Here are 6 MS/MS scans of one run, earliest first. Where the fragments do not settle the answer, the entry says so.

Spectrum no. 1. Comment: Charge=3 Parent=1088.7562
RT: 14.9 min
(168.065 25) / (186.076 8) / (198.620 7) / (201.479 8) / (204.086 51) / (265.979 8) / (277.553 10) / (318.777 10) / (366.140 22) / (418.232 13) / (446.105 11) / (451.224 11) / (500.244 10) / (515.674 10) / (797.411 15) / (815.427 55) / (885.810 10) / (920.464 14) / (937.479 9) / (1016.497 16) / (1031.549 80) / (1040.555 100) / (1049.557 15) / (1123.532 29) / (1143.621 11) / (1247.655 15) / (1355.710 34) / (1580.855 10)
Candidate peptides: unassigned
Measured neutral mass: 3263.247 Da

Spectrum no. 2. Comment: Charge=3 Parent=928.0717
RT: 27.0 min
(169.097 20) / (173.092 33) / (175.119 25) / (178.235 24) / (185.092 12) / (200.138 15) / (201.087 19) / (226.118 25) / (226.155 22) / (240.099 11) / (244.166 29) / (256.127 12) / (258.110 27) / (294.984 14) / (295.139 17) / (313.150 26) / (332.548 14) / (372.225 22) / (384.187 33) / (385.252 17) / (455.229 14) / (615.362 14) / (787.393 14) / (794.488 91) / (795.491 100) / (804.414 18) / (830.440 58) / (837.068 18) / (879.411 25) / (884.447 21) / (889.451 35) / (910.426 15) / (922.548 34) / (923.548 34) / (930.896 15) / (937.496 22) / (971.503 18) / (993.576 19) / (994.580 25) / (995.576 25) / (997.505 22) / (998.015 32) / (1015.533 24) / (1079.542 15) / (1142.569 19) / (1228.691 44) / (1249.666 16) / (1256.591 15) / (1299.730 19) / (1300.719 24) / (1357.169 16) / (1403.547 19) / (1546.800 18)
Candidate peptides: unidentified
Measured neutral mass: 2781.193 Da

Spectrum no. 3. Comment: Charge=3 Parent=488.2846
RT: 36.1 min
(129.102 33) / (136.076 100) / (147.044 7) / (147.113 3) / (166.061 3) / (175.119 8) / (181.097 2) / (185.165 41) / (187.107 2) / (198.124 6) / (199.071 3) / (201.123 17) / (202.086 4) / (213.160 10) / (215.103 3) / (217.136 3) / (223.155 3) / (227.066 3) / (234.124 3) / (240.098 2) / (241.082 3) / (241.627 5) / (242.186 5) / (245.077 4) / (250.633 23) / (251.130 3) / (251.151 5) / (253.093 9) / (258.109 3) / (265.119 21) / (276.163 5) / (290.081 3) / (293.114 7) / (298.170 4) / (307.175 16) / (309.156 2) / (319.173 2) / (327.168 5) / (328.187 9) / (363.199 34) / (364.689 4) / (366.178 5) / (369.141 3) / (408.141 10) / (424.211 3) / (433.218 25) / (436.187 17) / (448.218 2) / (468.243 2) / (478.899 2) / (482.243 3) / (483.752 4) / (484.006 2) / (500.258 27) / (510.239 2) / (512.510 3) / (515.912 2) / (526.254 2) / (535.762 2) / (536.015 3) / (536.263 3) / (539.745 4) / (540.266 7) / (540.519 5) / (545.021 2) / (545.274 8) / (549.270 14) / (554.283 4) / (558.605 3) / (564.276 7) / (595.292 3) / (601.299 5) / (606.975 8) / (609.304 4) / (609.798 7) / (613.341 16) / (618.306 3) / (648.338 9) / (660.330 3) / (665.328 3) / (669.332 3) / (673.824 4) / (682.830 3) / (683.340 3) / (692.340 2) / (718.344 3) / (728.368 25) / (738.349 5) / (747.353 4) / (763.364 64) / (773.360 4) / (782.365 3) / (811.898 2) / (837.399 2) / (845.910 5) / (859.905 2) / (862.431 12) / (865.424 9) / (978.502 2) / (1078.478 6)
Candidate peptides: no peptide assigned
Measured neutral mass: 1461.832 Da
Part of the spectrum fits: LVDVIC(cam)EK, charge 2, m/z 488.26; its peaks: 147.113 is y1, 213.160 is b2, 328.187 is b3, 436.187 is y3, 549.270 is y4, 648.338 is y5, 763.364 is y6, 862.431 is y7

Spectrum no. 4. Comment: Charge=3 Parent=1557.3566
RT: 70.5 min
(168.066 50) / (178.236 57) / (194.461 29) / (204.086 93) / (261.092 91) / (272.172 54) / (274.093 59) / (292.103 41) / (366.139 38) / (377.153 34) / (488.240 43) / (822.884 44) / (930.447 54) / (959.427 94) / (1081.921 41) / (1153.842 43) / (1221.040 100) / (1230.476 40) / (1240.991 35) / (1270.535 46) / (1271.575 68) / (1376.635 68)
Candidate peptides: no reliable match
Measured neutral mass: 4669.048 Da

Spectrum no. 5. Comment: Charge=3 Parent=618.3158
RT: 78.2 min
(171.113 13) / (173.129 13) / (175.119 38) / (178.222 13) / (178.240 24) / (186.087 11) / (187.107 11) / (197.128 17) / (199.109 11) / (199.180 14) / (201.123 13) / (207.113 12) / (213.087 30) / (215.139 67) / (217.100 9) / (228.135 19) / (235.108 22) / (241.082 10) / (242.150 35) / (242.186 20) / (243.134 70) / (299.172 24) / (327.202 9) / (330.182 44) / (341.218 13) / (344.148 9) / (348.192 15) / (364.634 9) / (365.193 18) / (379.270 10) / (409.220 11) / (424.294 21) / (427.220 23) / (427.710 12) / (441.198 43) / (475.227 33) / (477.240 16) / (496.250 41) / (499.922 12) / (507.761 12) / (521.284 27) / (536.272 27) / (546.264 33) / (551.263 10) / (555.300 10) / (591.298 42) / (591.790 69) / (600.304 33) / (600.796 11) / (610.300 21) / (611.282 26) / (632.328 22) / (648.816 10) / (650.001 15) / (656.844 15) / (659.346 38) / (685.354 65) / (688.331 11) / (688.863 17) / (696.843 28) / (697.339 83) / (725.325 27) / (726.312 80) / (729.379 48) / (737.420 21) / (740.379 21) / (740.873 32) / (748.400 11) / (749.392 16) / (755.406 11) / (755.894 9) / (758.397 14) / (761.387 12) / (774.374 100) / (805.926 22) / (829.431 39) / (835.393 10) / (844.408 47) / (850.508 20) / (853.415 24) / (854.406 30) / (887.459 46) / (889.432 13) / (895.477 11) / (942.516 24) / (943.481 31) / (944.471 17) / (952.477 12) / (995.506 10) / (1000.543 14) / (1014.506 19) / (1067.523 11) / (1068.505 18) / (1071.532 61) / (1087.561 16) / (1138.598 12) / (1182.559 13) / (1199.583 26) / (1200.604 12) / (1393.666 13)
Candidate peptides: unknown
Measured neutral mass: 1851.926 Da
Part of the spectrum fits: FSLIDLAGNER, charge 2, m/z 617.83; its peaks: 175.119 is y1, 235.108 is b2, 348.192 is b3, 475.227 is y4, 546.264 is y5, 659.346 is y6, 774.374 is y7, 887.459 is y8, 1000.543 is y9

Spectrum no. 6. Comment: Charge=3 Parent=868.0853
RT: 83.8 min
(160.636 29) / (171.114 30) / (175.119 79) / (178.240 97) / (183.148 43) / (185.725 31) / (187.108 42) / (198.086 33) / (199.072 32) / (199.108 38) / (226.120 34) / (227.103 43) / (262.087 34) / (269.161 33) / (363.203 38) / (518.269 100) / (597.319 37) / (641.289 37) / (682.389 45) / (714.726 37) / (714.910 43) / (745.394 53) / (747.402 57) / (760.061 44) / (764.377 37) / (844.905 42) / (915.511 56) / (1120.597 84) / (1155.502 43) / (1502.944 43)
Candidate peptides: no peptide assigned
Measured neutral mass: 2601.234 Da

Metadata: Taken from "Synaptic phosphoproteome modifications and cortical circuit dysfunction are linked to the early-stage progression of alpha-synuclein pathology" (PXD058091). The analysed material came from Mus musculus. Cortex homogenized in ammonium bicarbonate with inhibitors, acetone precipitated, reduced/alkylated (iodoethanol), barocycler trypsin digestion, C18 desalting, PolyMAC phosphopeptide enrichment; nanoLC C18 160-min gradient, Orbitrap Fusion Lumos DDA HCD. The sample: strain: C57; material: sensorimotor cortex homogenate; treatment: alpha-synuclein preformed fibrils; time: 3 months post-injection; extract: phosphopeptide enrichment (PolyMAC). Protease: trypsin. Instrument and fragmentation method: Orbitrap Fusion Lumos, HCD.